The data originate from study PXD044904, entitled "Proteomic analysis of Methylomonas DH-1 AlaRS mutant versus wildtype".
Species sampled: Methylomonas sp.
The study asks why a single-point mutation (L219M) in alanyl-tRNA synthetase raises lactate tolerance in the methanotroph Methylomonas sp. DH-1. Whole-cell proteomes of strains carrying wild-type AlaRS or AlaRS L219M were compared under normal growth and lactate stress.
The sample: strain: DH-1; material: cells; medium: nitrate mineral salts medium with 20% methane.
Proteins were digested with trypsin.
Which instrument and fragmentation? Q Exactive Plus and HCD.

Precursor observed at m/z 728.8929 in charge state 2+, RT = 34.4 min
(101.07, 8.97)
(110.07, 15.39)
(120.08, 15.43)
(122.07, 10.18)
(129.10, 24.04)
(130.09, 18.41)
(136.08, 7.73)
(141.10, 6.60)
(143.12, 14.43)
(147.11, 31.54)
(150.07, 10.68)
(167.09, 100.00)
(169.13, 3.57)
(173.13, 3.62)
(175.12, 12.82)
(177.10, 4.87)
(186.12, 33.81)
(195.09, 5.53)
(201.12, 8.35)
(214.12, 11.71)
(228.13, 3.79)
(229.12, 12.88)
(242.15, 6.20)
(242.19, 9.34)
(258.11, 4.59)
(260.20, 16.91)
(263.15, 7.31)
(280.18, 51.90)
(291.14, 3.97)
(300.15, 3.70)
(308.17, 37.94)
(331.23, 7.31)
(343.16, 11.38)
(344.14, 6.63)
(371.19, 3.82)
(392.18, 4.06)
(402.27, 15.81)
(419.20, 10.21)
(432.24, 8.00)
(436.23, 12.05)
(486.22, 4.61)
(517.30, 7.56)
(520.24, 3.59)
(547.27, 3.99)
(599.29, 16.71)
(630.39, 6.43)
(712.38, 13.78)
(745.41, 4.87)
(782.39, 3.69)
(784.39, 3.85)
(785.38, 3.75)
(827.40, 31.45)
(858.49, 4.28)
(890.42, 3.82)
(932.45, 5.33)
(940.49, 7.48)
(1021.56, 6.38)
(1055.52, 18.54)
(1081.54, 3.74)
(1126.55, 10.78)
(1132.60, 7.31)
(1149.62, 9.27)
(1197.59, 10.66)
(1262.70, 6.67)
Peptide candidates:
* [Carbamidomethyl]-HLQYLDIDAAIK | 60%
* H[Carbamidomethyl]LQYLDIDAAIK | 30%
Positional isomers that this scan does not fully resolve.
Precursor neutral mass: 1455.771 Da
Ion assignments for the first candidate:
101.07 immonium Q
110.07 immonium H
129.10 y1-H2O
130.09 y1-NH3
136.08 immonium Y
147.11 y1
167.09 a1
195.09 b1
201.12 int(LD-CO)
229.12 int(LD)
242.15 int(LQ)
242.19 y2-H2O
258.11 int(DAA)
260.20 y2
280.18 a2
300.15 int(IDA)
308.17 b2
331.23 y3
371.19 int(IDAA)
392.18 int(YLD)
402.27 y4
419.20 b3-NH3
436.23 b3
517.30 y5
520.24 int(QYLD)
599.29 b4
712.38 b5
745.41 y7
827.40 b6
858.49 y8
940.49 b7
1021.56 y9
1055.52 b8
1126.55 b9
1132.60 y10-NH3
1149.62 y10
1197.59 b10
1262.70 y11